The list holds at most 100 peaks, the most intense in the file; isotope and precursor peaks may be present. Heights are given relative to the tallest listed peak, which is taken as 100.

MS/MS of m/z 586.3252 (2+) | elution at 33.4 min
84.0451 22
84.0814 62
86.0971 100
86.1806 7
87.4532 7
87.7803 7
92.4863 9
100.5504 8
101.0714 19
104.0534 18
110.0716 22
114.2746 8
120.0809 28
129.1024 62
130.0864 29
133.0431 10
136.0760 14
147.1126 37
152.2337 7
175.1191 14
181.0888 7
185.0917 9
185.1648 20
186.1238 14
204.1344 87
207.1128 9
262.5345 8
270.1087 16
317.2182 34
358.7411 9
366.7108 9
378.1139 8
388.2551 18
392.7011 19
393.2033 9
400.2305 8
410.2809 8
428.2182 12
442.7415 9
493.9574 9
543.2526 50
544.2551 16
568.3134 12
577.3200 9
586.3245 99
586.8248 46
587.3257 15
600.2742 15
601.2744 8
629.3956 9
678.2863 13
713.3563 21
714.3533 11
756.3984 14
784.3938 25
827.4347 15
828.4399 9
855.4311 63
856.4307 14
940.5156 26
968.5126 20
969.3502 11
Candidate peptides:
1. RAEAN[Deamidated]GLAALGK (0.95)
Mods: deamidation on N5; Molecular formula: C49H86N16O17; Matched intensity: 73%; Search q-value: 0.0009; Precursor neutral mass: 1170.636 Da
Fragment annotation: y1 at 147.1126, y2 at 204.1344, y3 at 317.2182, y4 at 388.2551, y7 at 629.3956, b5 at 543.2526, b6 at 600.2742, b7 at 713.3563, b8 at 784.3938, b8++ at 392.7011, b9 at 855.4311, b10 at 968.5126, y1-H2O at 129.1024, y1-NH3 at 130.0864, y2-H2O at 186.1238, a8 at 756.3984, a9 at 827.4347, a10 at 940.5156, parent-H2O++ at 577.3200, parent++ at 586.3245, Imm-E-H2O at 84.0451, Imm-K-NH3 at 84.0814, Imm-L/I at 86.0971, b8++ isotope at 393.2033, b5 isotope at 544.2551, parent++ isotope at 586.8248, parent++ 2nd isotope at 587.3257, b6 isotope at 601.2744, b7 isotope at 714.3533, a9 isotope at 828.4399, b9 isotope at 856.4307

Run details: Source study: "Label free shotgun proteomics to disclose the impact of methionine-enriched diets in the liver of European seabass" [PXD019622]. The sample under study is from Dicentrarchus labrax. Experimental condition: material: liver; time: 85 days of feeding. Cleavage enzyme: trypsin. Analysis was carried out on Q Exactive.